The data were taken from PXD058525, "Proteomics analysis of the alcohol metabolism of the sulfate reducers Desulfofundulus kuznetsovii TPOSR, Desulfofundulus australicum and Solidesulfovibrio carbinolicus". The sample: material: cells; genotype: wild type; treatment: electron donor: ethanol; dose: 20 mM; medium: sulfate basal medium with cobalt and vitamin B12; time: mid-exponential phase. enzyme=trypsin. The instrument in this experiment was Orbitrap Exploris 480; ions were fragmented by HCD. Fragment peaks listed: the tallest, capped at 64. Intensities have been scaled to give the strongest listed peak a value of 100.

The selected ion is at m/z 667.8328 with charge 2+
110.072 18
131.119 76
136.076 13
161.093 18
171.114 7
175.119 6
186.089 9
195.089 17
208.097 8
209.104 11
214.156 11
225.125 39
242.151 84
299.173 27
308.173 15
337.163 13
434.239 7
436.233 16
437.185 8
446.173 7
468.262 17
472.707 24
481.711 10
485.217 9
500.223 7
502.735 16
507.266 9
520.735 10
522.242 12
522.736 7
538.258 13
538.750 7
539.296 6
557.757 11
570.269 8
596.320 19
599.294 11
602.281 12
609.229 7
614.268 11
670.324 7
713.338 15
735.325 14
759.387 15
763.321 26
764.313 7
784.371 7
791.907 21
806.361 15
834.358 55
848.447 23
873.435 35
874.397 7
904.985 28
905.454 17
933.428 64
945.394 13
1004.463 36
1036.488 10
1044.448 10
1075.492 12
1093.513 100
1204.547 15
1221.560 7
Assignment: IQGYNYGAHAVAA (confident, 99%)
Chemical formula: C60H87N17O18 | Precursor error: +7.1 ppm | Intensity explained: 48% | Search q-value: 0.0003 | From protein: FMN-binding glutamate synthase family protein (C3Y92_08075, A0A4P6HPT4) | Protein positions: 76-88 | Residues the ladder does not order: none
Peak labels:
110.072 18 immonium H
131.119 76 unknown
136.076 13 immonium Y
161.093 18 y2+
171.114 7 internal AV
175.119 6 unknown
186.089 9 internal QG
195.089 17 unknown
208.097 8 unknown
209.104 11 internal AH
214.156 11 a2+
225.125 39 b2-NH3+
242.151 84 b2+
299.173 27 b3+
308.173 15 internal HAV
337.163 13 internal GAHA
434.239 7 unknown
436.233 16 unknown
437.185 8 unknown
446.173 7 unknown
468.262 17 y5+
472.707 24 unknown
481.711 10 unknown
485.217 9 unknown
500.223 7 unknown
502.735 16 b9++
507.266 9 unknown
520.735 10 unknown
522.242 12 unknown
522.736 7 unknown
538.258 13 b10++
538.750 7 y11-NH3++
539.296 6 y6+
557.757 11 unknown
570.269 8 unknown
596.320 19 y7+
599.294 11 unknown
602.281 12 unknown
609.229 7 unknown
614.268 11 unknown
670.324 7 unknown
713.338 15 unknown
735.325 14 unknown
759.387 15 y8+
763.321 26 unknown
764.313 7 unknown
784.371 7 unknown
791.907 21 unknown
806.361 15 unknown
834.358 55 unknown
848.447 23 unknown
873.435 35 y9+
874.397 7 unknown
904.985 28 unknown
905.454 17 unknown
933.428 64 unknown
945.394 13 unknown
1004.463 36 b9+
1036.488 10 y10+
1044.448 10 unknown
1075.492 12 b10+
1093.513 100 y11+
1204.547 15 y12-NH3+
1221.560 7 y12+